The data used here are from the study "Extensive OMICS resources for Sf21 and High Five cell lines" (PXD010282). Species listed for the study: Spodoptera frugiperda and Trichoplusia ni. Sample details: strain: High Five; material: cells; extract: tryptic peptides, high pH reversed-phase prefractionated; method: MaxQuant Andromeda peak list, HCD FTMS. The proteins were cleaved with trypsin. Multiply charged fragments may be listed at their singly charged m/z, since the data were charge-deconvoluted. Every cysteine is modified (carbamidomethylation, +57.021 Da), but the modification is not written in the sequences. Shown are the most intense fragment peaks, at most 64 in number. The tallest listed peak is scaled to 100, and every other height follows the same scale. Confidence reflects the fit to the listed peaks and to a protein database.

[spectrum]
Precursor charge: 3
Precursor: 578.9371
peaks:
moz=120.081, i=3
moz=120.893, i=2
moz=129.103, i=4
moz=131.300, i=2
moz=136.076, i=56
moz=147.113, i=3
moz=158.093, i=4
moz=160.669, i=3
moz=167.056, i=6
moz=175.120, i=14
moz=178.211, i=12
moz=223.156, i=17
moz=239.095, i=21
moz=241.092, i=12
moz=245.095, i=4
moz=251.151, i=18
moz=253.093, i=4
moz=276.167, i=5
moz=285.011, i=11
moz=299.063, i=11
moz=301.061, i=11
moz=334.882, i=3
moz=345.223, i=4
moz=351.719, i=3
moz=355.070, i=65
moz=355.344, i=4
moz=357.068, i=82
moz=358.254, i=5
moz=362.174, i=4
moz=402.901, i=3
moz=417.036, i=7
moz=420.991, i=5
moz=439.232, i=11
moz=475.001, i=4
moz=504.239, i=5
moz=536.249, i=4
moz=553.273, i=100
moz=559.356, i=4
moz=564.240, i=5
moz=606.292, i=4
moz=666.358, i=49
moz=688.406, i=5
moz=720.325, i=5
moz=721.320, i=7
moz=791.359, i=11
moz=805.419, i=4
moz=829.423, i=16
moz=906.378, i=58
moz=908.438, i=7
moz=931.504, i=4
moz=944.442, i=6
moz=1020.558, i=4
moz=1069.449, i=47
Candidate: KPYDTDADYLNYTR
Conf.: 0.99
PTMs: none
Chemical formula: C77H111N19O27
Monoisotopic mass: 1733.7897 Da
Explained intensity: 51%
Bonds covered: 8 of 13
Ion assignments: [(175.120, "y(1)"), (276.167, "y(2)"), (439.232, "y(3)"), (553.273, "y(4)"), (666.358, "y(5)"), (829.423, "y(6)"), (944.442, "y(7)"), (720.325, "b(6)"), (791.359, "b(7)"), (906.378, "b(8)"), (1069.449, "b(9)"), (158.093, "y(1)-NH3"), (536.249, "y(4)-NH3"), (721.320, "b(12)-H2O(2+)"), (136.076, "Y immonium")]